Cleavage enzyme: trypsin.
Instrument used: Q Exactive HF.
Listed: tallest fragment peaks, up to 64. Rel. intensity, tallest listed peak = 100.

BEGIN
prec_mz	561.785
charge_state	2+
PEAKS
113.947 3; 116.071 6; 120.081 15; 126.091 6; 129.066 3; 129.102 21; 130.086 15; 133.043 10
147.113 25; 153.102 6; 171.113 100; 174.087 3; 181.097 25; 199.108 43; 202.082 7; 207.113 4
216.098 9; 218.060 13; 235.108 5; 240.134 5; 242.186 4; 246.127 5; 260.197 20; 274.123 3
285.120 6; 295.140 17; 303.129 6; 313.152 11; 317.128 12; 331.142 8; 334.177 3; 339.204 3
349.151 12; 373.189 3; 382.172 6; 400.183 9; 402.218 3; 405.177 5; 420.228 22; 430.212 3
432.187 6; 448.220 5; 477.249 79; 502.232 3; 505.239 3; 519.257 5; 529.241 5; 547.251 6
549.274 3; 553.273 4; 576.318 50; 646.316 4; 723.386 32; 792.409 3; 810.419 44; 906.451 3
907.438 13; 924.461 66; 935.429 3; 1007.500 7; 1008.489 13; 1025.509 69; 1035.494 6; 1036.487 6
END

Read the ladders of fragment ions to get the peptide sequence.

Precursor at m/z 561.785 and 2+, hence neutral mass 1121.555 Da.

y series, reading in from the C-terminus, initial value water plus a proton (19.018):
y1 147.113: +128.095 = K
y2 260.197: +113.084 = L/I
y3 420.228: +160.031 = C(+57.02)
y4 477.249: +57.021 = G
y5 576.318: +99.069 = V
y6 723.386: +147.068 = F
y7 810.419: +87.033 = S
y8 924.461: +114.042 = N
y9 1025.509: +101.048 = T
From the final y ion to the whole peptide (MH+): 97.05 = P

b ions read from the N-terminal end; the starting point is a proton (1.007):
b2 199.108: +198.101 = possibly P + T
b3 313.152: +114.044 = N
b4 400.183: +87.031 = S
b5 547.251: +147.068 = F
b6 646.316: +99.065 = V

matched_peptide = PTNSFVGC[+57.0215]LK; calculated_mass = 1121.554 Da. Note that the steps do not separate L from I.

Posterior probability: 99%
Peak identities: 120.081: immonium F, 129.102: y1-H2O, 130.086: y1-NH3, 133.043: immonium C(cam), 147.113: y1, 171.113: a2, 174.087: int. NS-CO, 181.097: b2-H2O, 199.108: b2, 202.082: int. NS, 207.113: int. SF-CO, 216.098: int. TN, 218.060: int. GC[+57.0215], 235.108: int. SF, 242.186: y2-H2O, 246.127: int. C[+57.0215]L-CO, 260.197: y2, 274.123: int. C[+57.0215]L, 285.120: int. TNS-H2O, 295.140: b3-H2O, 303.129: int. TNS, 313.152: b3, 317.128: int. VGC[+57.0215], 331.142: int. GC[+57.0215]L, 334.177: int. SFV, 349.151: int. NSF, 382.172: b4-H2O, 400.183: b4, 402.218: y3-H2O, 420.228: y3, 430.212: int. VGC[+57.0215]L, 448.220: int. NSFV, 477.249: y4, 519.257: a5, 529.241: b5-H2O, 547.251: b5, 553.273: parent-NH3(2+), 576.318: y5, 646.316: b6, 723.386: y6, 792.409: y7-H2O, 810.419: y7, 906.451: y8-H2O, 907.438: y8-NH3, 924.461: y8, 1007.500: y9-H2O, 1008.489: y9-NH3, 1025.509: y9